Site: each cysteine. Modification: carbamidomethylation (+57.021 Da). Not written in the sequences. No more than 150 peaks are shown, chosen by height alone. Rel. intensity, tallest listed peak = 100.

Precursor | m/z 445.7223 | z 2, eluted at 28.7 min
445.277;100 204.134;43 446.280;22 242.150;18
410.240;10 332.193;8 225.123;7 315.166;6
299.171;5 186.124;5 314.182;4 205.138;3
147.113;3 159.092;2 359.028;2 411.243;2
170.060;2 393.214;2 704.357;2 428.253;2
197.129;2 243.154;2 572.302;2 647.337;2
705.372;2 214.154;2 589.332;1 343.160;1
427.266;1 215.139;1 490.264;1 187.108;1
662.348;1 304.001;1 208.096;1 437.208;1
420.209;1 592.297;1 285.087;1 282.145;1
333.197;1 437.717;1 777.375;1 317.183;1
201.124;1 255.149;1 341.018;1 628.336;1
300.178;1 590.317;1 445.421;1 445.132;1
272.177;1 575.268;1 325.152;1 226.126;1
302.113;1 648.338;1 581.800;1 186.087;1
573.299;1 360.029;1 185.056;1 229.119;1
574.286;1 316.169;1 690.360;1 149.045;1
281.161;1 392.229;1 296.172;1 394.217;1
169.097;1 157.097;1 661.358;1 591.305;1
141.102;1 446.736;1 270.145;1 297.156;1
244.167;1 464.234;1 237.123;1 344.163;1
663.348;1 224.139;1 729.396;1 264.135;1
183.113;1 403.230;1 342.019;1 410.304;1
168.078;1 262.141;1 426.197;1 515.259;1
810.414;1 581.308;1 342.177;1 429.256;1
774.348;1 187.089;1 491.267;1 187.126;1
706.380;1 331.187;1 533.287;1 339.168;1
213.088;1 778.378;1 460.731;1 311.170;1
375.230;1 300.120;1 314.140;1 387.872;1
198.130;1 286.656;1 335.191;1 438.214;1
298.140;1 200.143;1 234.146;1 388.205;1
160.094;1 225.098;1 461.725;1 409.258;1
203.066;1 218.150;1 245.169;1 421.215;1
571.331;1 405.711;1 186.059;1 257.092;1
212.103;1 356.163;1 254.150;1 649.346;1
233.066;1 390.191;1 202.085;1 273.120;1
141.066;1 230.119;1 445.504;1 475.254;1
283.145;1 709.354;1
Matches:
#1 WDVSGQAK: 90%
Matched intensity: 5% | Backbone bonds with an ion: 6 of 7 | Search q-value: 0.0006 | Precursor neutral mass: 889.430 Da | Order not fixed by the main ion series: G5-Q6
Ion assignments:
147.113: y1
159.092: imm W
160.094: imm W iso1
201.124: y2-NH3
218.150: y2
237.123: y5-NH3++
286.656: y6-NH3++
302.113: b2
403.230: y4
437.208: precursor-NH3++
490.264: y5
491.267: y5 iso1
572.302: y6-NH3
589.332: y6
704.357: y7

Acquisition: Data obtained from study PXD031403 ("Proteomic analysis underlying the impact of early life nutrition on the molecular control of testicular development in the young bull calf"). This one is from Bos taurus. Sample details: material: testes parenchyma. The peptides come from proteins digested with trypsin. Instrument = Q Exactive; fragmentation = HCD.